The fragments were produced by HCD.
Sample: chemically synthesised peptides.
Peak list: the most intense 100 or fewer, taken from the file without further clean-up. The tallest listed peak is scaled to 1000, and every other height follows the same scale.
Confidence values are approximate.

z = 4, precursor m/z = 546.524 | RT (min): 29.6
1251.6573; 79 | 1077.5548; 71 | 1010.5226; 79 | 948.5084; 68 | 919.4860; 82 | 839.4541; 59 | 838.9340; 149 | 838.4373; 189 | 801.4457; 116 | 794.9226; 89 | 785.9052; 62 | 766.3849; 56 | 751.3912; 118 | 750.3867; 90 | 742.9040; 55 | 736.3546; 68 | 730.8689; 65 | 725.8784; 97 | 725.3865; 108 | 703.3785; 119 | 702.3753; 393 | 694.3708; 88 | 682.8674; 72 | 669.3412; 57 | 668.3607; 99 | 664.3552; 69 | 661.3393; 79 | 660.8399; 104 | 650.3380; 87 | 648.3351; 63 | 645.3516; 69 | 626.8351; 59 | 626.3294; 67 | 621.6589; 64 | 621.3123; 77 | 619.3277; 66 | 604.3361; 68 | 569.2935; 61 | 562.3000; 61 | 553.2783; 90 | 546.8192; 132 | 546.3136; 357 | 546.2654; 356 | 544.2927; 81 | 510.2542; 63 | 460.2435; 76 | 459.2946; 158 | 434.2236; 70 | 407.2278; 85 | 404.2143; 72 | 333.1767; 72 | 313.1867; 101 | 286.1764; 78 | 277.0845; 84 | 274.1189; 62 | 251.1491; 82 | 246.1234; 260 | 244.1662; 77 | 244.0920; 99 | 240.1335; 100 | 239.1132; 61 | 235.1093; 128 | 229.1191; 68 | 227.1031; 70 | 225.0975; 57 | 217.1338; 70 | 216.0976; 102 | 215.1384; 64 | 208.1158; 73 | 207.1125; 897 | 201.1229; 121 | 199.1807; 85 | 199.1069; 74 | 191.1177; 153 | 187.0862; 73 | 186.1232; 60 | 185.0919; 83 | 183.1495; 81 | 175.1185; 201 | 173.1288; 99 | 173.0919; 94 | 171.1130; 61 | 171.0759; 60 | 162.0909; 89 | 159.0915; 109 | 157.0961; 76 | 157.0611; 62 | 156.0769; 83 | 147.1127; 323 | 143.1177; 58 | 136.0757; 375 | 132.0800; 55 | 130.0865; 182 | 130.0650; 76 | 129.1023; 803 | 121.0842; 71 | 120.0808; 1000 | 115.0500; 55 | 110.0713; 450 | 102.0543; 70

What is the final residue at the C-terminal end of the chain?
K (lysine).

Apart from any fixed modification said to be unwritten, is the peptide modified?
No modification to report.

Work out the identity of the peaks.
imm(F) = 120.08; a2 = 207.11; y1-18 = 129.10; imm(H) = 110.07; y1 = 147.11; y15^2+ = 838.44; y1-17 = 130.09; y15^2+ M+1 = 838.93; b2 = 235.11; y13^2+ = 751.39; imm(W) = 159.09; y7-18 = 750.39; y14^2+ = 794.92; y17^3+ = 650.34; y11 = 1251.66; y9 = 1010.52; y16^3+ = 621.31; a2 M+1 = 208.12; y3 = 333.18; y12^2+ = 682.87; y4 = 404.21; imm(F) M+1 = 121.08; imm(E) = 102.05; y11^2+ = 626.33; y14-18^2+ = 785.91; y10^2+ = 562.30; y11^2+ M+1 = 626.84; y13-17^2+ = 742.90

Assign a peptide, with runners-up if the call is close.
SFSWSSHLQINQRAHAGEK (confidence 99%)